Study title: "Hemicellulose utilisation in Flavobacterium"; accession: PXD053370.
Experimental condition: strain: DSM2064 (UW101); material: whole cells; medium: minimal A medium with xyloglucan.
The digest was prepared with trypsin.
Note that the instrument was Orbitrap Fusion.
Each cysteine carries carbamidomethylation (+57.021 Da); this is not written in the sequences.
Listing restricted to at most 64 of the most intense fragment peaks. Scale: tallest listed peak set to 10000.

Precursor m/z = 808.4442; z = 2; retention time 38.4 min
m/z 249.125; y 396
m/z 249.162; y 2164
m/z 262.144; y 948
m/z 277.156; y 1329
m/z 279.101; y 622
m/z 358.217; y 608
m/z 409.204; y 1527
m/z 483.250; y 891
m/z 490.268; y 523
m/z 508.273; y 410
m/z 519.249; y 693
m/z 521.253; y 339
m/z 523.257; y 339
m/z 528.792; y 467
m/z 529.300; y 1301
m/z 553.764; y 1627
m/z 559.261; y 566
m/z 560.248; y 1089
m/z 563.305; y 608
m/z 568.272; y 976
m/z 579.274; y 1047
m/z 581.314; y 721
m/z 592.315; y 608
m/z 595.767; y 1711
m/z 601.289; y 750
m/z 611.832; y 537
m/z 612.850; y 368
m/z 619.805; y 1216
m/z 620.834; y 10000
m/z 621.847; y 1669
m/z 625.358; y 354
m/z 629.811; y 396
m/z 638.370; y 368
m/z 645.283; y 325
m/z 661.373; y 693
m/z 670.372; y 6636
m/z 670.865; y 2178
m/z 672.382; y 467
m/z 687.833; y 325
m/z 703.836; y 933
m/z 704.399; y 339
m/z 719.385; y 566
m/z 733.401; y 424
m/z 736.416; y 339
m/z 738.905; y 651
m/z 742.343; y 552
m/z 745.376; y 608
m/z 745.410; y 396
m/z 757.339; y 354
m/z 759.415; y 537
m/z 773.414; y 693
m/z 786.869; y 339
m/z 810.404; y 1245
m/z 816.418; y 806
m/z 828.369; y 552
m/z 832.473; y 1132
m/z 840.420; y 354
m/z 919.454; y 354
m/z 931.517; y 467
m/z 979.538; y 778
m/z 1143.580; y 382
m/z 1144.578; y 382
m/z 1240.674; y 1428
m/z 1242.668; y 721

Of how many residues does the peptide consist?
A total of 14 residues.

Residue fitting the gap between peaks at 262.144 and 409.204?
It works out to 147.060, which fits phenylalanine (F) (residue mass 147.068).

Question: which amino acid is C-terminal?
That is lysine (K).

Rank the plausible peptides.
YIVPSQGIHLVFDK (almost certain, 99%)

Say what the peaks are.
262.144 y2, 409.204 y3, 508.273 y4, 528.792 y9(2+), 1240.674 y11, 620.834 y11(2+), 670.372 y12(2+), 277.156 b2, 745.376 b7, 490.268 y4-H2O, 563.305 y10-H2O(2+), 611.832 y11-H2O(2+), 661.373 y12-H2O(2+), 358.217 b3-H2O, 249.162 a2, 483.250 internal-PSQGI

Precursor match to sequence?
Expected m/z 808.4458; deviation -1.9 ppm.